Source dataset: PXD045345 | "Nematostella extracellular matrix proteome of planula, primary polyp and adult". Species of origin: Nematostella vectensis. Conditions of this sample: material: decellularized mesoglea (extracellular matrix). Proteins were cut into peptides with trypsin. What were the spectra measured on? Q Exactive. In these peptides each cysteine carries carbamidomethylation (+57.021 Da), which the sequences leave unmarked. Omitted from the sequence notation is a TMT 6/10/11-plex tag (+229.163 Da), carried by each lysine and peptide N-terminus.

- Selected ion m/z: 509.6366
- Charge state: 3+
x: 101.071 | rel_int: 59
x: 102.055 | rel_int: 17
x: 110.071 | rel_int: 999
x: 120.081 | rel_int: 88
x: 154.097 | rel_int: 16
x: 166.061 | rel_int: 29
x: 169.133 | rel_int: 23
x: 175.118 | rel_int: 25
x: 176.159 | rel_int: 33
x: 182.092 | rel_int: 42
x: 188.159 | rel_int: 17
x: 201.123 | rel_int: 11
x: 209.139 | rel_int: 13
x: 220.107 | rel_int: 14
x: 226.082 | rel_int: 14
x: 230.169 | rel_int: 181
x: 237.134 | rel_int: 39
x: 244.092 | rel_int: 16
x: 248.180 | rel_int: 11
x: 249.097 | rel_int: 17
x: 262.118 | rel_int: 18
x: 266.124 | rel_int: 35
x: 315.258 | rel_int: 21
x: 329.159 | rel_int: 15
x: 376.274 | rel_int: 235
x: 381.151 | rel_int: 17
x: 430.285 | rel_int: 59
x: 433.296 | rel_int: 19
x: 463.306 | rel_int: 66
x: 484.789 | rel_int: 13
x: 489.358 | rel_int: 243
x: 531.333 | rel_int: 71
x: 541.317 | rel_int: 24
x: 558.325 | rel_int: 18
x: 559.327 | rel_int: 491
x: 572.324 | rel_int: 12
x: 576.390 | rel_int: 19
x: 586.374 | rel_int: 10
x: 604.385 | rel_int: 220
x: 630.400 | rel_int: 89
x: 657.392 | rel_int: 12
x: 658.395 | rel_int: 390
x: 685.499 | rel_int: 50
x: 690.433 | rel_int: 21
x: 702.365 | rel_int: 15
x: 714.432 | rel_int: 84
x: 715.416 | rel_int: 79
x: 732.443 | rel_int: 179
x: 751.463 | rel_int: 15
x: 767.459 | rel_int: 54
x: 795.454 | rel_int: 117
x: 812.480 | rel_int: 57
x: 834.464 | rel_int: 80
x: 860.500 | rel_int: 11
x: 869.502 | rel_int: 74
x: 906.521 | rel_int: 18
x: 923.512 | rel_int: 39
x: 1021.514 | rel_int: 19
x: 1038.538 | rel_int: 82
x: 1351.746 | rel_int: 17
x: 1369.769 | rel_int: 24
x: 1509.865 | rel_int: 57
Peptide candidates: {"LSEVHQDLK": "99%"}
Error: +0.6 ppm | Explained intensity: 82% | Bonds covered: 7 of 8 | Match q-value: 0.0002 | Protein match: Uncharacterized protein (NEMVEDRAFT_v1g201502, A7RSL5) | Location: 166-174 | Precursor neutral mass: 1525.888 Da | Order taken from the database: L1-S2
Ions assigned: [(110.071, "H immonium"), (559.327, "b3"), (658.395, "b4"), (489.358, "y2"), (376.274, "y1"), (604.385, "y3"), (230.169, "intact tag"), (732.443, "y4"), (795.454, "b5"), (630.400, "a4"), (714.432, "y4-H2O"), (1038.538, "b7"), (715.416, "y4-NH3"), (869.502, "y5"), (531.333, "a3"), (101.071, "Q immonium"), (430.285, "b2"), (767.459, "a5"), (923.512, "b6"), (237.134, "int(VH)"), (266.124, "int(HQ)"), (541.317, "b3-H2O"), (315.258, "a1"), (1021.514, "b7-NH3"), (381.151, "int(HQD)"), (102.055, "E immonium"), (244.092, "int(QD)"), (209.139, "int(VH-CO)"), (484.789, "y6^2+"), (586.374, "y3-H2O")]